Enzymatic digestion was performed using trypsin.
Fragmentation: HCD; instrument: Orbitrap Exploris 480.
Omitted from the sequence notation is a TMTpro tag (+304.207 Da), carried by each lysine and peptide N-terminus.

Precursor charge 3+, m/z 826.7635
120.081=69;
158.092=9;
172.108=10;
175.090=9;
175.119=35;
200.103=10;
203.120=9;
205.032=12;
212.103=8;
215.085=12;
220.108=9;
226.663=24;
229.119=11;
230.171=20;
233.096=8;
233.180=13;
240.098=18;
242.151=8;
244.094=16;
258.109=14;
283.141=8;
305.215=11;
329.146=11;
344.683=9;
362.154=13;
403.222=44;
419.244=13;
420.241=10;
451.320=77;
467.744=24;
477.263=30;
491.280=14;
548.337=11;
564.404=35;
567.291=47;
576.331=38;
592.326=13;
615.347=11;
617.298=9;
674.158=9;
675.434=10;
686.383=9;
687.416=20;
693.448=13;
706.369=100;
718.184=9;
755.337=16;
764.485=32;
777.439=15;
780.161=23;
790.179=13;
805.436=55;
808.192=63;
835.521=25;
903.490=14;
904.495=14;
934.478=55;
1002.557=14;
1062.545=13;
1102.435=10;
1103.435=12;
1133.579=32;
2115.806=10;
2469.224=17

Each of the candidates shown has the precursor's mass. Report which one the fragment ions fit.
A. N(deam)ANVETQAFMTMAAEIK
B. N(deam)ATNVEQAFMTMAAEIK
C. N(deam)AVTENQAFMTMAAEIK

Candidate B.

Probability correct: 99%
Peak annotations: 120.081 = immonium F, 172.108 = int QA-CO, 200.103 = int QA, 215.085 = int MT-H2O, 229.119 = int VE, 233.096 = int MT, 240.098 = int EQ-H2O, 258.109 = int EQ, 305.215 = intact tag, 329.146 = int EQA, 420.241 = b_1, 451.320 = y_1, 491.280 = b_2, 564.404 = y_2, 592.326 = b_3, 675.434 = y_3-H2O, 693.448 = y_3, 706.369 = b_4, 764.485 = y_4, 777.439 = a_5, 805.436 = b_5, 835.521 = y_5, 934.478 = b_6, 1062.545 = b_7, 1133.579 = b_8